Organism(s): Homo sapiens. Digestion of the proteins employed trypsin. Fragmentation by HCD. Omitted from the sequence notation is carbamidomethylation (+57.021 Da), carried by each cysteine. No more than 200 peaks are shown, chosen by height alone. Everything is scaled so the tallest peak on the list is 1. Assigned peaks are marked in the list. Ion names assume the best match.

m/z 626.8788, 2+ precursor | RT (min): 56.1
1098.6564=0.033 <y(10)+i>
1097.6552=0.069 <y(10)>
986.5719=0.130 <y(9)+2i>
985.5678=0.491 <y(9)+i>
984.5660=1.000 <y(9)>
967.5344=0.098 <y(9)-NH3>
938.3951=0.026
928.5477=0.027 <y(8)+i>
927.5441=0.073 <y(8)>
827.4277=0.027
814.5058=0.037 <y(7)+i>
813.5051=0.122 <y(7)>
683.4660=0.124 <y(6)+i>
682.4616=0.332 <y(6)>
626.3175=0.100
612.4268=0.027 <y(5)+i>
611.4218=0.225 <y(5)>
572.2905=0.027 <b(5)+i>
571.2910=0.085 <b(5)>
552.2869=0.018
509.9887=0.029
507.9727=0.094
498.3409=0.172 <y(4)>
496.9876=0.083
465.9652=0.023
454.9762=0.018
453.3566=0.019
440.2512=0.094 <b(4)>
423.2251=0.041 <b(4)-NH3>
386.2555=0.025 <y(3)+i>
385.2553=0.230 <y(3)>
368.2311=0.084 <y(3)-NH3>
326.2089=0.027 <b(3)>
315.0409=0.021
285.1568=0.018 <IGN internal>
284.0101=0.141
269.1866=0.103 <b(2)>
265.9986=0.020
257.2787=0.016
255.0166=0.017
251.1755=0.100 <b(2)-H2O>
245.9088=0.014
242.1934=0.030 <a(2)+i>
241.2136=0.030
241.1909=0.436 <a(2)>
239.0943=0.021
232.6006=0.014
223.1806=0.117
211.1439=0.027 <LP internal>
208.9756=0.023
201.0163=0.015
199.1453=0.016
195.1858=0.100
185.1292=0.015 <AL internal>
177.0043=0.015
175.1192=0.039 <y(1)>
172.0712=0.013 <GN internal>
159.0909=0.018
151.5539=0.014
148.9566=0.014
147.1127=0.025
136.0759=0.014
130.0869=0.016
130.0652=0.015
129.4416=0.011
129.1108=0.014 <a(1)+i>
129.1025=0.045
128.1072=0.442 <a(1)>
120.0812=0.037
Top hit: [Acetyl]-LIGNMALLPIR
Reliability: 0.99
Modifications: acetylation on the N-terminus | Elemental formula: C57H101N15O14S | Theoretical neutral mass: 1251.7373 Da | Precursor mass error: +4.6 ppm | Bonds covered: 9 of 10 | From protein: Actin-related protein 2/3 complex subunit 3 (ARPC3, O15145) | Protein positions: 15-25 | Species: Homo sapiens | Precursor neutral mass: 1251.743 Da | Order taken from the database: P9-I10